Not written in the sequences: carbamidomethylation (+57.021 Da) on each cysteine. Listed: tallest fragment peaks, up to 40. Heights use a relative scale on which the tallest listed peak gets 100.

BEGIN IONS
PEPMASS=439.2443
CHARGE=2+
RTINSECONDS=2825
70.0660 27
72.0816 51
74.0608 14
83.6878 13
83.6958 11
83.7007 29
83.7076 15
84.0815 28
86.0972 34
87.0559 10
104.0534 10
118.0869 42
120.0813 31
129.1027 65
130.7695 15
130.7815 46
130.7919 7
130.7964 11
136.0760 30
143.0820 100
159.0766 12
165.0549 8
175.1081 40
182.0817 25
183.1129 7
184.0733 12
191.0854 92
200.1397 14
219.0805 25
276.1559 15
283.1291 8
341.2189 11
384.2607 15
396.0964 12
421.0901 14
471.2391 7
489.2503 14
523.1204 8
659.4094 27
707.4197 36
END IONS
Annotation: 72.0816 (immonium V), 74.0608 (immonium T), 84.0815 (immonium K-NH3), 86.0972 (immonium L/I), 104.0534 (immonium M), 118.0869 (y(1)+), 175.1081 (y(2)+), 191.0854 (a(2)+), 219.0805 (b(2)+), 276.1559 (y(3)+), 384.2607 (internal-AKAI), 471.2391 (b(5)-H2O+), 489.2503 (b(5)+), 659.4094 (y(7)+)
Candidate: SMAKAITGV (confidence 99%)
Modifications: none
Precursor error: +0.2 ppm
Cleavages seen: 5 of 8
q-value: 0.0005

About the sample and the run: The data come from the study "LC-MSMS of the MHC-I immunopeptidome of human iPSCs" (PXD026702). Organism(s): Homo sapiens. Prep note: protease digestion skipped. Measured on Q Exactive HF.